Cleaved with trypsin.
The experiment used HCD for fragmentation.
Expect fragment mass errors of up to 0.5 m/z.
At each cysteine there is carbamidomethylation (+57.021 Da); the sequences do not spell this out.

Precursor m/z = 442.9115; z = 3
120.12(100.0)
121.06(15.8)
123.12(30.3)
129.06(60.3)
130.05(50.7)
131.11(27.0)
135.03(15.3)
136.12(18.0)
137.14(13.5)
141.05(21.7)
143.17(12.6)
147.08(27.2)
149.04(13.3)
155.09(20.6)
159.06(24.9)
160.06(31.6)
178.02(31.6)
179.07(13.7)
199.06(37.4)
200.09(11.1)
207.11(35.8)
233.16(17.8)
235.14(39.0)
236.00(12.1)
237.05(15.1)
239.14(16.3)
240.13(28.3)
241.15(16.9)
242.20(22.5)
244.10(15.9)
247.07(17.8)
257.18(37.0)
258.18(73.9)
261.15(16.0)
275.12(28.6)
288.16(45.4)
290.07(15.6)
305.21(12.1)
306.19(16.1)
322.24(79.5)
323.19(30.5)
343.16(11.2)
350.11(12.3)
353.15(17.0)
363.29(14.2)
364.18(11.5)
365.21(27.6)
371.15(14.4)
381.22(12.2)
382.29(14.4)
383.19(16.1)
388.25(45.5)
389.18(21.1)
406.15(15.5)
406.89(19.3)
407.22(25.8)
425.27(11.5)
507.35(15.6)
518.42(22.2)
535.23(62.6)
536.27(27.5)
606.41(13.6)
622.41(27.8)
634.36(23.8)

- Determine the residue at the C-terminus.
  Lysine (K).

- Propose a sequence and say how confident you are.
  {"KYWGVASFLQK": 0.99}

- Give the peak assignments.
  y1 at 147.08, y2 at 275.12, y3 at 388.25, y5 at 622.41, y8^2+ at 425.27, b5 at 634.36, b6^2+ at 353.15, y1-H2O at 129.06, y2-H2O at 257.18, b4 or y4 at 535.23, Imm-F at 120.12, Imm-Y at 136.12, Imm-W at 159.06

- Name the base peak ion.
  m/z 120.12 is labelled Imm-F, which refers to the immonium ion of phenylalanine.

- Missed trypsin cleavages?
  The peptide has 1, after K1.

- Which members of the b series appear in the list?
  b5 and b6.

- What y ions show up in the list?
  y1, y2, y3, y5 and y8.